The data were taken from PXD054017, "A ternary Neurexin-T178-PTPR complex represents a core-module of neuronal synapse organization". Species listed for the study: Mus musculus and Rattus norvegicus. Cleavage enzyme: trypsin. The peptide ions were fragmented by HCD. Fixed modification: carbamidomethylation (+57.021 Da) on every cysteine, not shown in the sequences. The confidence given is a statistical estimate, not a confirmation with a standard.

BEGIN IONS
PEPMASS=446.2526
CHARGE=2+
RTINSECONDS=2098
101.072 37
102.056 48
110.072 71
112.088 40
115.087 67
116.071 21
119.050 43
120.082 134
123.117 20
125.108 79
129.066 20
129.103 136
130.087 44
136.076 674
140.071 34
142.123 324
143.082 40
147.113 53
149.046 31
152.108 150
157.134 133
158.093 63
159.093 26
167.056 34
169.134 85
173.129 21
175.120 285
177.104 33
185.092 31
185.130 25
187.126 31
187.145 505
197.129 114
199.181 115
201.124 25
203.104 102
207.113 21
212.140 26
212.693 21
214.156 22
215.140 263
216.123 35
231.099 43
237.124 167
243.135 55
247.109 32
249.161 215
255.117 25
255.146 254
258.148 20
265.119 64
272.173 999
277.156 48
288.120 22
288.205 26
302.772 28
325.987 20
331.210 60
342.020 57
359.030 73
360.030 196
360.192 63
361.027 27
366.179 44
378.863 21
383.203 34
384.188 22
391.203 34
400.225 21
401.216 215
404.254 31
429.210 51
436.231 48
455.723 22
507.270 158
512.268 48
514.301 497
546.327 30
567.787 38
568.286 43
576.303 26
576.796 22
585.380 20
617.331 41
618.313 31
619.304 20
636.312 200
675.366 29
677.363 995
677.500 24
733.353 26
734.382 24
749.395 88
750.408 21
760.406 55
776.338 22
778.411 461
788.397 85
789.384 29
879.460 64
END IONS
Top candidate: LTYIEPR
Estimated confidence: 99%
Mods: none
Elemental formula: C41H66N10O12
Calculated monoisotopic mass: 890.4862 Da
Bonds covered: 6 of 6
Measured neutral mass: 890.491 Da
Fragment annotation:
* 272.173 = y2
* 677.363 = y5
* 136.076 = immonium Y
* 187.145 = a2
* 514.301 = y4
* 778.411 = y6
* 175.120 = y1
* 215.140 = b2
* 255.146 = y2-NH3
* 401.216 = y3
* 249.161 = internal YI-CO
* 237.124 = internal TY-CO
* 197.129 = b2-H2O
* 265.119 = internal TY
* 360.192 = b3-H2O
* 158.093 = y1-NH3
* 760.406 = y6-H2O
* 243.135 = internal IE
* 277.156 = internal YI
* 102.056 = immonium E
* 112.088 = immonium R-NH3
* 383.203 = y3-H2O
* 247.109 = internal TY-H2O
* 384.188 = y3-NH3
Probable second peptide in the scan: AAIEAFNR/2 at m/z 446.24, with b2 143.082, y3 436.231, y4 507.270, y5 636.312, y6 749.395